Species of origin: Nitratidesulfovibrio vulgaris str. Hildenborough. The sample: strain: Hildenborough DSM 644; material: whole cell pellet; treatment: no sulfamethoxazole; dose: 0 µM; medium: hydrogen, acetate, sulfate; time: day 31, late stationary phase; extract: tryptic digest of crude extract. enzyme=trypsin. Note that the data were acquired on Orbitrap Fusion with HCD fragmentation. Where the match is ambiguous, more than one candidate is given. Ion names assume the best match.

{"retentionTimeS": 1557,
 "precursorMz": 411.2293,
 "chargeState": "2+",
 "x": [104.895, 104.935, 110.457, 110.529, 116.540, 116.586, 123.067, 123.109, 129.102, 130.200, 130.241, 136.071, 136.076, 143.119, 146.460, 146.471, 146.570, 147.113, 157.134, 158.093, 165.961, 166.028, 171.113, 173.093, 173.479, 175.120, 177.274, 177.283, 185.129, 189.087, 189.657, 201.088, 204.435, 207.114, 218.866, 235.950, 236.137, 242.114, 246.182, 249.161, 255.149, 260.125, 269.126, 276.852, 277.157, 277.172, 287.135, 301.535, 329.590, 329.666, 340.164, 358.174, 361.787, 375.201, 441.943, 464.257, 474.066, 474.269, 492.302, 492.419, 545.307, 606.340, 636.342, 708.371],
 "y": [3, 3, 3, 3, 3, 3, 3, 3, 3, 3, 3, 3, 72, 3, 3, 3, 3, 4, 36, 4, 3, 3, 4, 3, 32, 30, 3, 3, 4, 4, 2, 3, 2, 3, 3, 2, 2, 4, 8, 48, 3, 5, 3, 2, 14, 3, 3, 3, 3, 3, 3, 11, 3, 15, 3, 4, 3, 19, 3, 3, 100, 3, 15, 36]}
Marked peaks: y1 = 175.120 | y3 = 375.201 | y4 = 474.269 | y5 = 545.307 | y6 = 708.371 | b2 = 277.157 | y1-17 = 158.093 | y2-17 = 287.135 | y3-17 = 358.174 | a2 = 249.161 | internal AV-28 = 143.119 | internal AV = 171.113 | internal AE-28 = 173.093 | internal AE = 201.088 | imm. Y = 136.076
Likeliest peptide: LYAVAER
Reliability: 95%
Modified residues: none
Elemental formula: C37H60N10O11
Mass error: -0.3 ppm
Explained intensity: 62%
From protein: Anaerobic ribonucleoside-triphosphate reductase, putative (DVU_2947, Q727A8)
Location: 74-80
Neutral mass: 820.444 Da